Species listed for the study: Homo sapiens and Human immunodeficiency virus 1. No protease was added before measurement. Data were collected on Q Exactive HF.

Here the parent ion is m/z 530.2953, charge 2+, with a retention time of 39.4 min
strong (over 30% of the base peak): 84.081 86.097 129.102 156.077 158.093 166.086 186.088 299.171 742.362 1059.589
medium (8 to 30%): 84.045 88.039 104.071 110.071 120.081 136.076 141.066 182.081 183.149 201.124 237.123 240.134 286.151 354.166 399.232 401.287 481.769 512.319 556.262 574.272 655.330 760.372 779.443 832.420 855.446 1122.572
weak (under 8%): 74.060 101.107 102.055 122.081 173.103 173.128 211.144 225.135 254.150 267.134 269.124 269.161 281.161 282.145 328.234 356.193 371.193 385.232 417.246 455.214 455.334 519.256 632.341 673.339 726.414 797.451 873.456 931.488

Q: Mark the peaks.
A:
156.077 → y1 +H
269.161 → y2 +I
356.193 → y3 +S
519.256 → y4 +Y
632.341 → y5 +L
832.420 → y7 +AE
931.488 → y8 +V
211.144 → b2-17
101.107 → a1
1059.589 → precursor
84.045 → E-18 immonium
84.081 → K-17 immonium
86.097 → L/I immonium
102.055 → E immonium
110.071 → H immonium
136.076 → Y immonium

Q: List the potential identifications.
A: KVAELYSIH 99%

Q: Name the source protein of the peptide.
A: Cytospin-A (SPECC1L, Q69YQ0, Homo sapiens), residues 589 to 597.